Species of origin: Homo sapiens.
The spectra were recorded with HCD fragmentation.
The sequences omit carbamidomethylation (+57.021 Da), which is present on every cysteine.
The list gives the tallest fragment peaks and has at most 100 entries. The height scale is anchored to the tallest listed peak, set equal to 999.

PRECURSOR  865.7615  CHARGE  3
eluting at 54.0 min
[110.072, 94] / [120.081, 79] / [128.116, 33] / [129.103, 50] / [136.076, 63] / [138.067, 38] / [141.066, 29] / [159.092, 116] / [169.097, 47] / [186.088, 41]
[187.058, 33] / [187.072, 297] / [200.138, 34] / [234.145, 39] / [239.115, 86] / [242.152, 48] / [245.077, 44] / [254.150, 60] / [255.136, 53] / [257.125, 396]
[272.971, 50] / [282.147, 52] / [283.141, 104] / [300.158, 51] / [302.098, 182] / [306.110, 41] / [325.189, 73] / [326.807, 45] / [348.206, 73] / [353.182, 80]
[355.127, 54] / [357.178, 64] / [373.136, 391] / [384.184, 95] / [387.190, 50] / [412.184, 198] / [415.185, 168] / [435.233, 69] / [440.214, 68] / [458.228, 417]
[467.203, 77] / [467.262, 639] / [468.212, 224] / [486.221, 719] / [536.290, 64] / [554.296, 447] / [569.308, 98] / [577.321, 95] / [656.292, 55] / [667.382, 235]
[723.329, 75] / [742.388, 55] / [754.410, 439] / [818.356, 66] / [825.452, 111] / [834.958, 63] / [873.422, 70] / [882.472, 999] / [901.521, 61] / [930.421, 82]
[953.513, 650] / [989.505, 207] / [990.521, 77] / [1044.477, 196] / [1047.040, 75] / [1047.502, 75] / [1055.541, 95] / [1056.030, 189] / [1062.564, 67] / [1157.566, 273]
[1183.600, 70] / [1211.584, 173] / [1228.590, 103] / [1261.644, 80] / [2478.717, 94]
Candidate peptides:
* ADEGLPANESFLNGNLAGASLSPLHT [0.90]
PTMs: none; Molecular formula: C112H175N31O40; Matched intensity: 68%; Bond coverage: 11 of 25; Protein match: Cyclin-dependent kinase-like 5 (CDKL5, O76039); Position in protein: 356-381; Taxon: Homo sapiens; Observed mass: 2594.263 Da
Matched peaks:
| m/z | ion |
|---|---|
| 110.072 | immonium H |
| 120.081 | immonium F |
| 169.097 | int PA |
| 186.088 | int AN |
| 187.072 | b2 |
| 239.115 | y2-H2O |
| 242.152 | int LAG |
| 245.077 | int DE |
| 257.125 | y2 |
| 282.147 | int EGL-H2O |
| 283.141 | int PAN |
| 300.158 | int EGL |
| 302.098 | int DEG |
| 325.189 | y6-H2O++ |
| 348.206 | int PLH |
| 355.127 | b4-H2O |
| 373.136 | b4 |
| 412.184 | int PANE |
| 415.185 | int DEGL |
| 458.228 | a5 |
| 467.262 | y4 |
| 468.212 | b5-H2O |
| 486.221 | b5 |
| 536.290 | y5-H2O |
| 554.296 | y5 |
| 667.382 | y6 |
| 754.410 | y7 |
| 825.452 | y8 |
| 882.472 | y9 |
| 953.513 | y10 |
| 1055.541 | y21++ |